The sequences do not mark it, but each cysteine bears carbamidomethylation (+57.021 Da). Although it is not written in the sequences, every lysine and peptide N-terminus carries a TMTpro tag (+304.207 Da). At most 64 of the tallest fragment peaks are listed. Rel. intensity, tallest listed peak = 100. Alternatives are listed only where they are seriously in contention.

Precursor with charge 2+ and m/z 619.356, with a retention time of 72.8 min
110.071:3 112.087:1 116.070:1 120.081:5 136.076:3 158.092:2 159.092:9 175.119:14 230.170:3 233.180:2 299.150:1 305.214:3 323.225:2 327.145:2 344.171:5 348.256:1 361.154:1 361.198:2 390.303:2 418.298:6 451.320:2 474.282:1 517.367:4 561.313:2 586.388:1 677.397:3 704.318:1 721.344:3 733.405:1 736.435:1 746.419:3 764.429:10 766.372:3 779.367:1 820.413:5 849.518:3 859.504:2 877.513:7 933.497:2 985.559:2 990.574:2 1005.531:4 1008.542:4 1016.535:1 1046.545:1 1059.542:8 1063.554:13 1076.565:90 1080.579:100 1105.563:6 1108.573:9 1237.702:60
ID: LVCSLWR
Certainty: 99%
Also possible: none in contention
Modifications: only the fixed ones; Elemental formula: C50[13C]7H93N13[15N]2O13S; Intensity explained: 36%; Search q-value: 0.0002; Organism: Rattus norvegicus; Precursor neutral mass: 1236.697 Da; Residues whose order the peaks leave open: none
Labelled peaks:
110.071 3 none
112.087 1 imm. R-NH3
116.070 1 none
120.081 5 none
136.076 3 none
158.092 2 y1-NH3+
159.092 9 imm. W
175.119 14 y1+
230.170 3 none
233.180 2 none
299.150 1 none
305.214 3 whole tag
323.225 2 none
327.145 2 none
344.171 5 y2-NH3+
348.256 1 none
361.154 1 none
361.198 2 y2+
390.303 2 a1+
418.298 6 b1+
451.320 2 none
474.282 1 y3+
517.367 4 b2+
561.313 2 y4+
586.388 1 none
677.397 3 b3+
704.318 1 y5-NH3+
721.344 3 y5+
733.405 1 none
736.435 1 a4+
746.419 3 b4-H2O+
764.429 10 b4+
766.372 3 none
779.367 1 none
820.413 5 y6+
849.518 3 a5+
859.504 2 b5-H2O+
877.513 7 b5+
933.497 2 none
985.559 2 none
990.574 2 none
1005.531 4 none
1008.542 4 none
1016.535 1 none
1046.545 1 none
1059.542 8 none
1063.554 13 none
1076.565 90 none
1080.579 100 none
1105.563 6 none
1108.573 9 none
1237.702 60 precursor+

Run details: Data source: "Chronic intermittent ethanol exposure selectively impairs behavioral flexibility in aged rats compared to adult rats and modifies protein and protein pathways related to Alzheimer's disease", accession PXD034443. The sample was obtained from Rattus norvegicus. Sample details: material: hippocampus; time: aged (70 weeks old at start); tmt mix: ethanol gavage and water gavage rats; fraction: 21. Proteins were digested with trypsin. Data were collected on Q Exactive HF.